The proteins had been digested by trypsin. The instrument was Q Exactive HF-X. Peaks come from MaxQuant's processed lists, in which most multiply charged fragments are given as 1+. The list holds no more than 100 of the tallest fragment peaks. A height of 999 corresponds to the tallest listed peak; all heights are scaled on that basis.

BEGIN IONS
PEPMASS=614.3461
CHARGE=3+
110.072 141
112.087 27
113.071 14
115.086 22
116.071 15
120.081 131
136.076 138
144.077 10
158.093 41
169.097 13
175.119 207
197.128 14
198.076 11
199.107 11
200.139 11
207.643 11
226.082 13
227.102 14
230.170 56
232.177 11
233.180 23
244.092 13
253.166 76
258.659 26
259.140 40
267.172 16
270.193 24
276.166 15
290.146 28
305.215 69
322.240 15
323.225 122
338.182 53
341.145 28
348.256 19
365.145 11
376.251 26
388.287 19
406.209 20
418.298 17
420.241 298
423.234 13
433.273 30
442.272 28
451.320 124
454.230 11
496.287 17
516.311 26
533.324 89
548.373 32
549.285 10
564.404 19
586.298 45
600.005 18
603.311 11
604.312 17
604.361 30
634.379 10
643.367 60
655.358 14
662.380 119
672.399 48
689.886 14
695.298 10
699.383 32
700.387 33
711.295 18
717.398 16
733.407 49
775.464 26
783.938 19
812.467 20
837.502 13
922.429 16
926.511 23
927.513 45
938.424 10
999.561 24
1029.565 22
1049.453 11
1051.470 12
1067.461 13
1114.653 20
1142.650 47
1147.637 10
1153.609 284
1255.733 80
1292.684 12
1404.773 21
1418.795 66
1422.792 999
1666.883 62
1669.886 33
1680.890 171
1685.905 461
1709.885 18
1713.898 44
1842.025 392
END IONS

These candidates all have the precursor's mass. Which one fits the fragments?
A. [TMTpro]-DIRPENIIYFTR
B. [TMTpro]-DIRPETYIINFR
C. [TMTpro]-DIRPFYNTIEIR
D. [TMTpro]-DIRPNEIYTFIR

A; [TMTpro]-DIRPENIIYFTR. Matched b and y ions by option: 13 for A, 5 for B, 4 for C and 8 for D.

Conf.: 0.99
Assigned peaks: 420.241 b1 | 175.119 y1 | 136.076 Y immonium | 120.081 F immonium | 533.324 b2 | 1255.733 b8 | 305.215 intact tag | 1418.795 b9 | 672.399 b3-NH3 | 1142.650 b7 | 586.298 y4 | 158.093 y1-NH3 | 259.140 y2-NH3 | 699.383 y5 | 341.145 int. PEN | 112.087 R-NH3 immonium | 926.511 y7 | 1029.565 b6 | 1404.773 y11-NH3 | 406.209 y3-NH3 | 1114.653 a7 | 812.467 y6 | 496.287 int. IRPE | 276.166 y2 | 423.234 y3 | 454.230 int. PENI